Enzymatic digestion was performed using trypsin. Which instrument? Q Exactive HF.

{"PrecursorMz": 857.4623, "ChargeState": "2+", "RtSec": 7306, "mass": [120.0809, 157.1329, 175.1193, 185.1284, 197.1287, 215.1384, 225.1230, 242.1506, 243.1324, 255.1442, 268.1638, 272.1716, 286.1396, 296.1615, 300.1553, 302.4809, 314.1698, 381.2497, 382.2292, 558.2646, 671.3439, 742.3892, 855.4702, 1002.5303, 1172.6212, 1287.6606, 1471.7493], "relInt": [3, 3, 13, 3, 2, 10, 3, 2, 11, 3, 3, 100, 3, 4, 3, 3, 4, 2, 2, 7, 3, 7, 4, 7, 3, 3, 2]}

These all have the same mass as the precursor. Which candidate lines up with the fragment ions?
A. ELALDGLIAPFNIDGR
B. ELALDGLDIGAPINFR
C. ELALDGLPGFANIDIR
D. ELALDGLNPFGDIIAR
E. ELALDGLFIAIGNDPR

ELALDGLFIAIGNDPR, candidate E. For the b and y ions, the match counts are 6 for A, 6 for B, 6 for C, 6 for D and 11 for E.

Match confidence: very high
Explained peaks:
120.0809,Imm-F
157.1329,internal LA-CO
175.1193,y1
185.1284,internal LA
215.1384,a2
225.1230,b2-H2O
242.1506,internal AIG
243.1324,b2
255.1442,y2-NH3
272.1716,y2
286.1396,internal LDG
296.1615,b3-H2O
300.1553,internal ALD
314.1698,b3
558.2646,y5
671.3439,y6
742.3892,y7
855.4702,y8
1002.5303,y9
1172.6212,y11
1287.6606,y12